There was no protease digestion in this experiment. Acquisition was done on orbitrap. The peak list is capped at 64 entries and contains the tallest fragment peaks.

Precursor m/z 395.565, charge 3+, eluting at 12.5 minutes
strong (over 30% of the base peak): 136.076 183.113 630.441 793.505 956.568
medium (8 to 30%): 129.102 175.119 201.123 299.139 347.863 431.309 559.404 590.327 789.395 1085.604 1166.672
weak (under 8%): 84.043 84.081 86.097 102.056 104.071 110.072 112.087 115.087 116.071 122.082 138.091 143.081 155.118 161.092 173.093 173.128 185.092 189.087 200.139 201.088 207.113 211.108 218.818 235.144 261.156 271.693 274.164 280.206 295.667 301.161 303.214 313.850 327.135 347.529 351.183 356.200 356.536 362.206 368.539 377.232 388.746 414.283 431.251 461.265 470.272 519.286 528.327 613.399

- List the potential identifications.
  1) EVYYAKKKR: very high, 99%

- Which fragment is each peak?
  175.119 (y1), 303.214 (y2), 431.309 (y3), 559.404 (y4), 280.206 (y4(2+)), 630.441 (y5), 793.505 (y6), 956.568 (y7), 528.327 (y8(2+)), 414.283 (y3-17), 271.693 (y4-17(2+)), 388.746 (y6-17(2+)), 470.272 (y7-17(2+)), 211.108 (b2-18), 102.056 (a1), 201.123 (a2), 200.139 (internal-AK), 299.139 (internal-YY-28), 327.135 (internal-YY), 84.043 (imm. E-18), 84.081 (imm. K-17), 112.087 (imm. R-17), 136.076 (imm. Y)